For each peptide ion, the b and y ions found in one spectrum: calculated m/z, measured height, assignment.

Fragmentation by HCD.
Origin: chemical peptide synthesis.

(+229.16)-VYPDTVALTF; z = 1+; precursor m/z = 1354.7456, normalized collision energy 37
267.1339|2 y2;329.2386|100 b1;492.3019|76 b2;589.3547|2 b3;704.3817|64 b4;805.4293|31 b5;904.4977|21 b6;975.5349|18 b7;
1088.6189|3 b8

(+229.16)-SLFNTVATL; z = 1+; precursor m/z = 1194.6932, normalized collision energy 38
317.2022|89 b1;430.2863|90 b2;577.3547|64 b3;691.3976|100 b4;792.4453|86 b5;891.5137|30 b6;962.5508|18 b7;1063.5985|3 b8

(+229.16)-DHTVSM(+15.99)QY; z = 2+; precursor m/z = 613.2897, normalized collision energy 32
182.0812|6 y1;310.1397|20 y2;341.6897|11 b4++;345.1971|10 b1;385.2057|28 b5++;457.1751|8 y3;458.7234|30 b6++;482.2561|26 b2;
522.7527|32 b7++;544.2072|7 y4;583.3038|53 b3;643.2756|1 y5;682.3721|100 b4;769.4042|42 b5;916.4396|27 b6;1044.4982|3 b7